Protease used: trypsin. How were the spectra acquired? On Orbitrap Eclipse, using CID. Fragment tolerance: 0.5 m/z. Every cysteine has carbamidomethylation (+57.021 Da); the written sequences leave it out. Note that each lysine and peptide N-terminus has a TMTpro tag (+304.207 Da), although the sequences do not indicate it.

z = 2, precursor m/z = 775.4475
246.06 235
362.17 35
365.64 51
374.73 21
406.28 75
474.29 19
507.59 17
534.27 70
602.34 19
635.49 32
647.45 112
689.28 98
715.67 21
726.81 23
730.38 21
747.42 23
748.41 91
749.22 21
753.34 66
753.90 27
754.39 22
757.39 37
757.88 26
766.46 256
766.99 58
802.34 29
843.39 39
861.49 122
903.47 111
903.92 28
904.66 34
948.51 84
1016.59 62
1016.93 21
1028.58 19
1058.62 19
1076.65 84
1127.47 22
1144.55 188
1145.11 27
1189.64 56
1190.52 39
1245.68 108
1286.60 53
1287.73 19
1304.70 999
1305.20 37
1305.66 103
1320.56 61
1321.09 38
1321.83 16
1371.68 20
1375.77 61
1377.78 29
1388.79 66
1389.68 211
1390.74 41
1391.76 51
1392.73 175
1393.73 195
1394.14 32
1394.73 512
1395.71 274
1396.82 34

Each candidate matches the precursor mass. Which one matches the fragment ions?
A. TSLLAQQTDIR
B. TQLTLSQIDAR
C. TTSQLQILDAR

Answer: B (TQLTLSQIDAR). Matched fragment ions of the b and y series: 3 for A, 18 for B and 10 for C.

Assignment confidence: near certain
Peaks accounted for:
246.06 → y2
406.28 → b1
474.29 → y4
534.27 → b2
647.45 → b3
689.28 → y6
730.38 → b4-H2O
748.41 → b4
749.22 → b4 isotope
766.46 → prec-H2O 2+
802.34 → y7
861.49 → b5
903.47 → y8
948.51 → b6
1016.59 → y9
1058.62 → b7-H2O
1076.65 → b7
1127.47 → y10-NH3
1144.55 → y10
1189.64 → b8
1190.52 → b8 isotope
1286.60 → b9-H2O
1304.70 → b9
1375.77 → b10